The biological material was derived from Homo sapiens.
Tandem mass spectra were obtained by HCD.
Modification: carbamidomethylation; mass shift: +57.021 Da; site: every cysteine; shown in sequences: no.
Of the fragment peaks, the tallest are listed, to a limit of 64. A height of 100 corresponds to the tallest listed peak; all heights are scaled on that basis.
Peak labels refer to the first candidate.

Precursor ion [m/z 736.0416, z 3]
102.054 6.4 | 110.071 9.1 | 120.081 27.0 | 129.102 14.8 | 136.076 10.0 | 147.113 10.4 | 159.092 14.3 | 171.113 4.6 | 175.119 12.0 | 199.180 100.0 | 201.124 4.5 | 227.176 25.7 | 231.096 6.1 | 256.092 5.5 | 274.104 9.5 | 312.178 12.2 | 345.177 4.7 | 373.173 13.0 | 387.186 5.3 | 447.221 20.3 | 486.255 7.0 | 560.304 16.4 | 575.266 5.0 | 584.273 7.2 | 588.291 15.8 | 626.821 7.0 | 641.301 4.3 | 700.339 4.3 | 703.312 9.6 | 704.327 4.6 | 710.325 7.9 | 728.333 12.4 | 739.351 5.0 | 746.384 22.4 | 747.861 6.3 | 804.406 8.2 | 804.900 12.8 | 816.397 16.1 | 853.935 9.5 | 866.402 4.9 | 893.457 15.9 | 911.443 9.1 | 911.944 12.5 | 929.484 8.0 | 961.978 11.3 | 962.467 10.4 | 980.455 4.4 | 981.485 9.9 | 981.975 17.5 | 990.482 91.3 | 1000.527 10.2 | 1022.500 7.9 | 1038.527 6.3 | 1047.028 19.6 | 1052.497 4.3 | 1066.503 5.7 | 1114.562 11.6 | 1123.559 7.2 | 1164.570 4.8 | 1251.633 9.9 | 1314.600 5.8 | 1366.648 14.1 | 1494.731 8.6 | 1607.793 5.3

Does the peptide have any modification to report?
No, there is none to report.

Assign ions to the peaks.
ion	m/z
a2	199.18
y17++	990.48
immonium F	120.08
b2	227.18
y18++	1047.03
y17-NH3++	981.98
y6	816.40
y4	588.29
y11	1366.65
int GTDV	373.17
y15++ 13C	911.94
y2	312.18
y1	175.12
y9	1114.56
y16++	961.98
y8	1000.53
y10	1251.63
y17-H2O++	981.49
y5	703.31
int GTD	274.10
y14++	853.94
immonium H	110.07
y15++	911.44
y12	1494.73
y13++	804.41
y7	929.48
immonium E	102.05
y18-NH3++	1038.53
y12++	747.86
int GTD-H2O	256.09
int IGTD	387.19
y13	1607.79
y12-NH3++	739.35
int IG	171.11

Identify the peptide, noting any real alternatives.
IIGTDVLQDHNAILDFEHR 99%

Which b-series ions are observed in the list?
b2.